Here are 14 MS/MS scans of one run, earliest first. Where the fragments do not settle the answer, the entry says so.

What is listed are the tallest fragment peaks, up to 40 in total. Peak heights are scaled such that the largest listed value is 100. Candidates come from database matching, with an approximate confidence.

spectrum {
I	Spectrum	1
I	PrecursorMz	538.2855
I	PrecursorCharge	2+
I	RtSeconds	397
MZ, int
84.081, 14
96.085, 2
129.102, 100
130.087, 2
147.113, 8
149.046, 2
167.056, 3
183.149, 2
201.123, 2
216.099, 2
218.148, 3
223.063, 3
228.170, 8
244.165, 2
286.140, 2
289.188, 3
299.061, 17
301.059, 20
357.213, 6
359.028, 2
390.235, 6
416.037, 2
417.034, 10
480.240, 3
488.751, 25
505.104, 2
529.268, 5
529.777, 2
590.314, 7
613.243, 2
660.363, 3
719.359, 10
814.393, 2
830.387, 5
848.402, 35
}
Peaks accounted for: Imm-K-NH3 (84.08) | y(1)-H2O (129.10) | y(1)-NH3 (130.09) | y(1) (147.11) | y(2)-NH3 (201.12) | y(2) (218.15) | b(2) (228.17) | y(3) (289.19) | b(3) (357.21) | y(4) (390.24) | y(9)-NH3^2 (480.24) | y(9)^2 (488.75) | p-NH3^2 (529.78) | y(6) (590.31) | y(7) (719.36) | y(8)-H2O (830.39) | y(8) (848.40)
What it could be:
1) VKEEAETAAK [secure]
Mods: none
Calculated mass: 1074.5557 Da
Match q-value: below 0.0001
Precursor neutral mass: 1074.556 Da

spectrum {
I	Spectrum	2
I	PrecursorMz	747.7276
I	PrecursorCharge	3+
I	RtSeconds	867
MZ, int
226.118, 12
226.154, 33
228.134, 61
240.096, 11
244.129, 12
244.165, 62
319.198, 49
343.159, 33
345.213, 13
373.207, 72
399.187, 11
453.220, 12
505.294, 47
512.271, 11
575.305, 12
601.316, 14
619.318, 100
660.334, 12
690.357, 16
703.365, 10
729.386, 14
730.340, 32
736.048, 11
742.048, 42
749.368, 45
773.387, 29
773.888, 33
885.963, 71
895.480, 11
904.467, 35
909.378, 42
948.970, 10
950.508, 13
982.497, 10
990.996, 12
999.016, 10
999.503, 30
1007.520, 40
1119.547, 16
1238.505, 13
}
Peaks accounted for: y(2)-H2O (226.15) | b(2) (228.13) | internal DK (244.13) | y(2) (244.17) | b(3) (343.16) | y(3) (345.21) | y(5) (575.31) | y(12)^2 (660.33) | p-NH3^3 (742.05) | y(14)^2 (773.39) | y(14)^2 M+1 (773.89) | y(16)^2 (885.96) | y(8) (904.47) | b(17)^2 (948.97) | b(18)-NH3^2 (991.00) | y(18)-NH3^2 (999.02) | b(18)^2 (999.50) | y(18)^2 (1007.52) | y(10) (1119.55)
What it could be:
1) VQDKPKPESLSQSNKTETPK [secure]
Mods: none
Calculated mass: 2240.1648 Da
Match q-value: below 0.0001
Precursor neutral mass: 2240.161 Da

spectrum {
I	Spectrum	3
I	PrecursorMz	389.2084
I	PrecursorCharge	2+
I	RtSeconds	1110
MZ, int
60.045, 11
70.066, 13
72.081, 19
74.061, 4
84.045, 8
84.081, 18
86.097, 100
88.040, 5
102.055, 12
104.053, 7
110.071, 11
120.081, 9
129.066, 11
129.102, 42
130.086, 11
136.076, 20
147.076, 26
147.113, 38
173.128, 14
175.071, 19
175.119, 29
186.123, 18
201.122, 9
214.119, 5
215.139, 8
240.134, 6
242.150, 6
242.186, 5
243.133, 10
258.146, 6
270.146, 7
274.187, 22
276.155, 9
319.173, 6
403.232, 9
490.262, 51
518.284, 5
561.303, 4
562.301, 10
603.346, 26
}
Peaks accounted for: a(1) (60.05) | Imm-V (72.08) | Imm-E-H2O (84.05) | Imm-L/I (86.10) | Imm-E (102.06) | a(2) (147.08) | internal SL-CO (173.13) | b(2) (175.07) | y(1) (175.12) | internal SL (201.12) | b(3)-H2O (270.15) | y(2) (274.19) | y(3) (403.23) | y(4) (490.26) | y(5) (603.35)
What it could be:
1) SSLSEVR [secure]
Mods: none
Calculated mass: 776.4028 Da
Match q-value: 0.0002
Precursor neutral mass: 776.402 Da

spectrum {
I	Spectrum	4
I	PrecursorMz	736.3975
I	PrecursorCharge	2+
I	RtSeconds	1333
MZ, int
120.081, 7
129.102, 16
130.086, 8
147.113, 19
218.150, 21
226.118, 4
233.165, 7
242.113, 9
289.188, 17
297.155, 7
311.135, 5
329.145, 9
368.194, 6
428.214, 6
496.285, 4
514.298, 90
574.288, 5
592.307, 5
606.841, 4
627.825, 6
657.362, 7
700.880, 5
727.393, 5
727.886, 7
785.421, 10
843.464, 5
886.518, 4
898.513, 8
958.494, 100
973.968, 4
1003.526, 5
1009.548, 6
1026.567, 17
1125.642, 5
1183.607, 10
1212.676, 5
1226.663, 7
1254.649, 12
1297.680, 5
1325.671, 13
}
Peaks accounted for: y(1)-H2O (129.10) | y(1)-NH3 (130.09) | y(1) (147.11) | y(2) (218.15) | internal PQ (226.12) | b(3)-H2O (242.11) | y(3) (289.19) | internal PQA (297.16) | b(4)-H2O (329.15) | internal PQAA (368.19) | b(5)-H2O (428.21) | y(5) (514.30) | b(6) (574.29) | b(11)^2 (592.31) | y(11)^2 (606.84) | b(12)^2 (627.83) | y(12)^2 (657.36) | y(13)^2 (700.88) | p-H2O^2 (727.39) | p-NH3^2 (727.89) | y(7) (785.42) | b(8) (843.46) | y(8) (898.51) | b(9) (958.49) | y(9)-NH3 (1009.55) | y(9) (1026.57) | y(10) (1125.64) | b(11) (1183.61) | y(11) (1212.68) | b(12) (1254.65) | a(13) (1297.68) | b(13) (1325.67)
What it could be:
1) ASTSVQIRDPQAAK [secure]
Mods: none
Calculated mass: 1470.7791 Da
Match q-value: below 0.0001
Precursor neutral mass: 1470.780 Da

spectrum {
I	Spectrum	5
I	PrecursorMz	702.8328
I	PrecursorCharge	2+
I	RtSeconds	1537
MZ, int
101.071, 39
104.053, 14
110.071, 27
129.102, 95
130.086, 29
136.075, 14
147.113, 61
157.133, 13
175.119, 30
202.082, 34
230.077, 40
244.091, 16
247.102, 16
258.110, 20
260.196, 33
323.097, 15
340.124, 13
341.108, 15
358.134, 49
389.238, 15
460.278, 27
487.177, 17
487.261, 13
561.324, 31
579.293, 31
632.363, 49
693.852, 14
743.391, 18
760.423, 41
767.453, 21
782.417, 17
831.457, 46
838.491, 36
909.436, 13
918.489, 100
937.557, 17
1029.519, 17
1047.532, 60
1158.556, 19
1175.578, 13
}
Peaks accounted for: Imm-Q (101.07) | y(1)-H2O (129.10) | y(1)-NH3 (130.09) | y(1) (147.11) | a(2) (202.08) | b(2) (230.08) | internal DQ (244.09) | internal QE (258.11) | y(2) (260.20) | b(3)-H2O (340.12) | b(3)-NH3 (341.11) | b(3) (358.13) | y(3) (389.24) | y(4) (460.28) | b(4) (487.18) | y(5) (561.32) | y(11)-H2O^2 (579.29) | y(6) (632.36) | y(7)-NH3 (743.39) | y(7) (760.42) | y(8) (831.46) | y(9) (918.49) | y(10)-H2O (1029.52) | y(10) (1047.53) | y(11)-NH3 (1158.56) | y(11) (1175.58)
What it could be:
1) NDQESAQATAELK [secure]
Mods: none
Calculated mass: 1403.6529 Da
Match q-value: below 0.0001
Precursor neutral mass: 1403.651 Da

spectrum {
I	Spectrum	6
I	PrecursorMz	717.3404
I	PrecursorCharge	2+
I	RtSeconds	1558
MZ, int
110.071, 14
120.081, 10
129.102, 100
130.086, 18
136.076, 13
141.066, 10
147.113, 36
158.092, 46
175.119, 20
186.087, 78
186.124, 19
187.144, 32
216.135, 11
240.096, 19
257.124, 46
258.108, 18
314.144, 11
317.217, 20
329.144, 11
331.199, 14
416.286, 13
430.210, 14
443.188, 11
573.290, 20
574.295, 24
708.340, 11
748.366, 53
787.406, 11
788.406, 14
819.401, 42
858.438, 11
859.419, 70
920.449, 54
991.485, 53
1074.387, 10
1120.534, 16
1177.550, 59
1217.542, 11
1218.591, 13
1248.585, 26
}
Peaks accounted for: y(1)-H2O (129.10) | y(1)-NH3 (130.09) | y(1) (147.11) | a(2) (158.09) | b(2) (186.09) | b(3)-NH3 (240.10) | b(3) (257.12) | internal AGE (258.11) | b(4) (314.14) | y(3) (317.22) | internal AAGE (329.14) | y(4) (416.29) | b(5) (443.19) | y(7) (748.37) | y(8) (819.40) | y(9) (920.45) | y(10) (991.49) | y(11) (1120.53) | y(12) (1177.55) | y(13) (1248.59)
What it could be:
1) NAAGEATAGC(cam)DVAVK [secure]
Mods: carbamidomethylation on C10
Calculated mass: 1432.6616 Da
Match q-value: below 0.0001
Precursor neutral mass: 1432.666 Da

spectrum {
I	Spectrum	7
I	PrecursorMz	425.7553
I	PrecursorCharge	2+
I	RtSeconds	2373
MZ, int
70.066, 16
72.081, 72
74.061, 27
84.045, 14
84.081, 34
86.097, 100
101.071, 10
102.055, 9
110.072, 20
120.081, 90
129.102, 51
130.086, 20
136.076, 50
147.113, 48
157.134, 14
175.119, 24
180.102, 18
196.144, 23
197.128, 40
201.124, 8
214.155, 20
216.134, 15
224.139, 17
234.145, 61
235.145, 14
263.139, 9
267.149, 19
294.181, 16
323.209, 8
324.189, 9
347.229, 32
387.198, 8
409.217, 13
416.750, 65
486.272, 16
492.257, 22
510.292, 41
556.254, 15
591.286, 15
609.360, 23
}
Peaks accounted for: Imm-V (72.08) | Imm-Q-NH3 (84.05) | Imm-K-NH3 (84.08) | Imm-L/I (86.10) | a(1) (101.07) | y(1)-H2O (129.10) | y(1)-NH3 (130.09) | Imm-Y (136.08) | y(1) (147.11) | internal LS (201.12) | a(2) (214.16) | y(2)-H2O (216.13) | b(2)-H2O (224.14) | y(2) (234.15) | internal VY-CO (235.15) | internal VY (263.14) | b(3)-H2O (323.21) | b(3)-NH3 (324.19) | y(3) (347.23) | p-H2O^2 (416.75) | b(4)-H2O (486.27) | y(4) (510.29) | y(5) (609.36)
What it could be:
1) QLVYLSK [secure]
Mods: none
Calculated mass: 849.4960 Da
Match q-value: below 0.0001
Precursor neutral mass: 849.496 Da

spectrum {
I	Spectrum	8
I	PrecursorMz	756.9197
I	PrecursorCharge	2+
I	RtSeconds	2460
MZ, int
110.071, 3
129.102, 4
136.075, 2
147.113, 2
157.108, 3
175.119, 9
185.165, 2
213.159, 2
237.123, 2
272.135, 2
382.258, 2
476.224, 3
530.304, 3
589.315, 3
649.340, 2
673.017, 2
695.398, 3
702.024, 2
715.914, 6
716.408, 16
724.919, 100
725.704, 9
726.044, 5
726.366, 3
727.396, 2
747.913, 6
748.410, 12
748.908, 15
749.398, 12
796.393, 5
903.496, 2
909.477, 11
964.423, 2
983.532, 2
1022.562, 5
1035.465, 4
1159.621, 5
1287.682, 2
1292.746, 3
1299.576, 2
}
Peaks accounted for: y(1)-H2O (157.11) | y(1) (175.12) | y(2)-NH3 (272.14) | y(4) (530.30) | p-CH4SO^2 (724.92) | p-H2O^2 (747.91) | p-NH3^2 (748.41) | p-NH3^2 M+1 (748.91) | b(9) (983.53)
What it could be:
1) RPM(ox)VILGAEQLNR [uncertain]
Precursor neutral mass: 1511.825 Da
Looks chimeric with: QVQHILASTFSQR [z=2] - y(7) (796.39) | y(8) (909.48) | y(9) (1022.56) | y(10) (1159.62) | y(11) (1287.68)

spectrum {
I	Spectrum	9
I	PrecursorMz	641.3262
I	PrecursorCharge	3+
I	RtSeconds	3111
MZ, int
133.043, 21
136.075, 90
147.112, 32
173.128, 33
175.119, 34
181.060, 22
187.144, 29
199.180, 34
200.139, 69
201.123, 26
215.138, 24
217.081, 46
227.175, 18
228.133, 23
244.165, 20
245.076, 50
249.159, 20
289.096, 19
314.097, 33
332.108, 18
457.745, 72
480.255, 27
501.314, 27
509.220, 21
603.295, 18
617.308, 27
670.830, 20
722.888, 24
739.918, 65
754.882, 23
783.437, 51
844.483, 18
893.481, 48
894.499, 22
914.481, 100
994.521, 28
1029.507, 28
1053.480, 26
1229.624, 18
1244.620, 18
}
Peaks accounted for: Imm-Y (136.08) | y(1) (147.11) | a(2) (200.14) | b(2) (228.13) | y(8) (893.48) | y(9) (994.52) | y(11) (1244.62)
What it could be:
1) NLTYSVSYTPVNEGLHK [probable]
Mods: none
Calculated mass: 1920.9581 Da
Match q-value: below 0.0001
Precursor neutral mass: 1920.957 Da
Looks chimeric with: DESAC(cam)QSLDPSLHTGFR [z=3] - y(1) (175.12) | b(2) (245.08) | b(3) (332.11) | y(4) (480.26) | y(5) (617.31) | y(8) (914.48) | y(9) (1029.51) | y(11) (1229.62)

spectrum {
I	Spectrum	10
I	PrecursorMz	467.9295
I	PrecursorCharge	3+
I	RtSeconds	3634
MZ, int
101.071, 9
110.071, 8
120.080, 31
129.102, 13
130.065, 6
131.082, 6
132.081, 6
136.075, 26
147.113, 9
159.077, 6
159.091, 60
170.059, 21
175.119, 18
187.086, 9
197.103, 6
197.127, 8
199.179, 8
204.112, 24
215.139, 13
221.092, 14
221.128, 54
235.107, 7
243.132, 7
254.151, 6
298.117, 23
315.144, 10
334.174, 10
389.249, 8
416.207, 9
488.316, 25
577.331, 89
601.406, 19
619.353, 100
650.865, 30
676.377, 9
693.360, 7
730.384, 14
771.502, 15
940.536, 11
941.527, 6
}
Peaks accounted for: Imm-Q (101.07) | Imm-F (120.08) | Imm-W (159.09) | y(1) (175.12) | a(2) (221.13) | y(9)^2 (577.33) | y(10)^2 (650.87) | y(7) (940.54)
What it could be:
1) TFGRPQWLQLR [probable]
Mods: none
Calculated mass: 1400.7677 Da
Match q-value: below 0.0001
Precursor neutral mass: 1400.767 Da

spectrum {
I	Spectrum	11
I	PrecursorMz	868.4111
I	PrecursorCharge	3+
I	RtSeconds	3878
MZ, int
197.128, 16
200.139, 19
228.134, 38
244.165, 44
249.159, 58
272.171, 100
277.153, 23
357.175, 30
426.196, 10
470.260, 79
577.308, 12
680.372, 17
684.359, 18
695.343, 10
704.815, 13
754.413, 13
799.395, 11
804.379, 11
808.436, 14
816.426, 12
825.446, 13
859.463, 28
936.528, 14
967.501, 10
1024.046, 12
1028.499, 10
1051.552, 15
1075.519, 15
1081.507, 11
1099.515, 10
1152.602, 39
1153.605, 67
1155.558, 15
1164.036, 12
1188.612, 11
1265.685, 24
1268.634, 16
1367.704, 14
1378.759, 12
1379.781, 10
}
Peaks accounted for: y(2) (244.17) | a(2) (249.16) | b(2) (277.15) | internal LEN (357.18) | y(4) (470.26) | y(10)^2 (577.31) | y(12)^2 (684.36) | y(19)^2 (1099.52) | y(10) (1153.61) | y(20)^2 (1164.04) | y(11) (1268.63) | y(12) (1367.70)
What it could be:
1) YLENADSWQEVDPETLKDPEPK [probable]
Mods: none
Calculated mass: 2602.2075 Da
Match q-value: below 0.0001
Precursor neutral mass: 2602.211 Da

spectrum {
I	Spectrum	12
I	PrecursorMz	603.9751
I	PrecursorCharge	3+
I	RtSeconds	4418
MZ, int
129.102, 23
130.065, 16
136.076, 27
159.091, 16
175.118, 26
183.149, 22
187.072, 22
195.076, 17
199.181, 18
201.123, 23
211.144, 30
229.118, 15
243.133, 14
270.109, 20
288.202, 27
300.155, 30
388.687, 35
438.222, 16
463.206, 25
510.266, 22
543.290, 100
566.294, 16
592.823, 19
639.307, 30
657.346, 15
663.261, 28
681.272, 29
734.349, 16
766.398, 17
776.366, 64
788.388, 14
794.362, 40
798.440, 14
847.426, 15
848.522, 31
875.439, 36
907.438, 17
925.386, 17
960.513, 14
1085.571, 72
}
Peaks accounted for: y(1) (175.12) | internal PI-CO (183.15) | b(2)-NH3 (195.08) | internal DI-CO (201.12) | internal PI (211.14) | internal DI (229.12) | internal IE (243.13) | internal PGD (270.11) | y(6)^2 (388.69) | y(7)^2 (438.22) | y(4) (510.27) | y(9)^2 (543.29) | y(10)^2 (592.82) | y(5) (639.31) | y(11)^2 (657.35) | y(6) (776.37) | y(7) (875.44) | y(9) (1085.57)
What it could be:
1) NPGDIEVPIVHEFTSR [secure]
Mods: none
Calculated mass: 1808.9057 Da
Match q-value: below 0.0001
Precursor neutral mass: 1808.903 Da

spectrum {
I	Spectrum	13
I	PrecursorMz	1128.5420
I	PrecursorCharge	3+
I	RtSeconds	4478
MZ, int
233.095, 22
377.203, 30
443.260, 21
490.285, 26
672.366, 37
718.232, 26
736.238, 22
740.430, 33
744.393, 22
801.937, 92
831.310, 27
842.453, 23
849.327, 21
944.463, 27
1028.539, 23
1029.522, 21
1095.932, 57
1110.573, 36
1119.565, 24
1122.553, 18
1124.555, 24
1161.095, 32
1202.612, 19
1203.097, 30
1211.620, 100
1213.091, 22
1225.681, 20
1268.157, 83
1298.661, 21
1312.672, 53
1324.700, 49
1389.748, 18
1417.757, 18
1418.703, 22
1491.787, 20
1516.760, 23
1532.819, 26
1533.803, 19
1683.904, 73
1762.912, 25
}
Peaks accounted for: b(2) (233.10) | y(3) (377.20) | y(4) (490.29) | y(12)-NH3^2 (672.37) | b(7)-H2O (718.23) | b(7) (736.24) | b(8)-H2O (831.31) | b(8) (849.33) | y(20)^2 (1110.57) | p-H2O^3 (1122.55) | y(21)^2 (1161.10) | y(22)-H2O^2 (1202.61) | y(22)-NH3^2 (1203.10) | y(22)^2 (1211.62) | y(23)^2 (1268.16) | y(24)^2 (1324.70) | y(26)^2 (1417.76) | y(14) (1532.82) | y(16) (1762.91)
What it could be:
1) TMSDDGEIITTTQEVTEATNEKGETIVITEK [probable]
Mods: none
Calculated mass: 3382.6185 Da
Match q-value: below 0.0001
Precursor neutral mass: 3382.604 Da

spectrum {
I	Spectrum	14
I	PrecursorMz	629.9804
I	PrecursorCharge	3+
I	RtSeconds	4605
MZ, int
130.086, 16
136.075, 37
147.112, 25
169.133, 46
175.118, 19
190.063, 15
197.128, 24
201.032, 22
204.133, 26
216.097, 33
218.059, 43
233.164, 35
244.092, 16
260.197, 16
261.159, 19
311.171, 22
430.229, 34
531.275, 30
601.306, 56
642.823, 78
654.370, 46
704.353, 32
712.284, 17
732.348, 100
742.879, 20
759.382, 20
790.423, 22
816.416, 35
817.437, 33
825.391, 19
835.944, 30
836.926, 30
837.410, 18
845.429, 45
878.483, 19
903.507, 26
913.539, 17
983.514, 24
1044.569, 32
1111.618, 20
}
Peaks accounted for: y(1)-NH3 (130.09) | Imm-Y (136.08) | y(1) (147.11) | a(2) (190.06) | b(2) (218.06) | y(2) (260.20) | y(11)^2 (654.37) | y(14)^2 (835.94) | y(8) (983.51) | y(9) (1111.62)
What it could be:
1) GC(cam)FTDPVKDFQGLYIK [probable]
Mods: carbamidomethylation on C2
Calculated mass: 1886.9237 Da
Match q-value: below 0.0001
Precursor neutral mass: 1886.919 Da

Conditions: The sample analysed here came from Nasonia vitripennis. The protein sample was treated with trypsin for digestion. Measured on Q Exactive HF.